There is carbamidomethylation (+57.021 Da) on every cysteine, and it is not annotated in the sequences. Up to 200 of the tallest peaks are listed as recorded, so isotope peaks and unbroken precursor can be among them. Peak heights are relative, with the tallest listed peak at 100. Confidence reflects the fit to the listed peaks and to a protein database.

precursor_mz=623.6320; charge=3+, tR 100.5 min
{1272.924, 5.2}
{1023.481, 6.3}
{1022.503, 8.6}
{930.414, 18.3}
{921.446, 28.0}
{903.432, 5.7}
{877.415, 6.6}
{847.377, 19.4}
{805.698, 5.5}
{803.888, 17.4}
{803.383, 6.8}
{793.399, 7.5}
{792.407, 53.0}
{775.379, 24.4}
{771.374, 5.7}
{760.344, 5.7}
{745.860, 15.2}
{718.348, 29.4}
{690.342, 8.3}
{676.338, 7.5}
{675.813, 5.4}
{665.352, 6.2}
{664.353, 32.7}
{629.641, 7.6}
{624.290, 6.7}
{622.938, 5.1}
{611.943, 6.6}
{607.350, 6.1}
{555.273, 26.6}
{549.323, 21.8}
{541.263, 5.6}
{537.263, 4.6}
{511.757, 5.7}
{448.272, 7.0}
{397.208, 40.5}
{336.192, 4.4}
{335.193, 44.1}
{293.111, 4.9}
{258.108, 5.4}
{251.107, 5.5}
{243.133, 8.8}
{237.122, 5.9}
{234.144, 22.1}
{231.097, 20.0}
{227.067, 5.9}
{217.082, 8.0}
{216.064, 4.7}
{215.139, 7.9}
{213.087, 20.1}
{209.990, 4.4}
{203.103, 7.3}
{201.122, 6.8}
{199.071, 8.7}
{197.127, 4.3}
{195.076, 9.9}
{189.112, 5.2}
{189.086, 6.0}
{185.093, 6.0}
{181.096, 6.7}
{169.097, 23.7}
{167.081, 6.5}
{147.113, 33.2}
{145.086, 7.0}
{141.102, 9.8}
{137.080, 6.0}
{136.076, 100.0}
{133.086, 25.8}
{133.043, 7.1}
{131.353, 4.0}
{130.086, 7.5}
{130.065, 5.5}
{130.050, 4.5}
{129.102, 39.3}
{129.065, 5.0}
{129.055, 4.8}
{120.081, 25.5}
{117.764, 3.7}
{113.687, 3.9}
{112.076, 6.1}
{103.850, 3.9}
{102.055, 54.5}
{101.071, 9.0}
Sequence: PALDTGYETEQDTITSK
Conf.: very strong, 99%
Mods: none | Calculated monoisotopic mass: 1867.8687 Da | Mass error: +2.9 ppm | Matched intensity: 72% | Cleavages seen: 13 of 16 | Species: Homo sapiens | Precursor neutral mass: 1867.874 Da | Order not shown by the fragments: P1-A2, L3-D4, T5-G6
Peak identities: {"136.076": "imm. Y", "102.055": "imm. E", "792.407": "y7+", "335.193": "y3+", "397.208": "b4+", "129.102": "y1-H2O+", "147.113": "y1+", "664.353": "y6+", "718.348": "b7+", "921.446": "y8+", "555.273": "b6+", "775.379": "y7-NH3+", "169.097": "b2+", "234.144": "y2+", "549.323": "y5+", "213.087": "internal ET-H2O", "231.097": "internal ET", "847.377": "b8+", "930.414": "b9-H2O+", "141.102": "a2+", "101.071": "imm. Q", "199.071": "internal DT-H2O", "1022.503": "y9+", "690.342": "a7+", "217.082": "internal DT", "215.139": "internal TI", "130.086": "y1-NH3+", "203.103": "internal ET-CO", "448.272": "y4+", "877.415": "y16-H2O++", "665.352": "y6+ isotope", "137.080": "imm. Y isotope", "189.086": "internal TS", "903.432": "y8-H2O+", "511.757": "y9++", "258.108": "internal EQ", "293.111": "internal YE", "537.263": "b6-H2O+", "197.127": "internal TI-H2O"}

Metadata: The analysed material came from Homo sapiens. Conditions of this sample: material: colorectal tissue, microdissected cells (FFPE); clinical group: cancer. Enzyme: trypsin. Spectra were acquired by HCD fragmentation.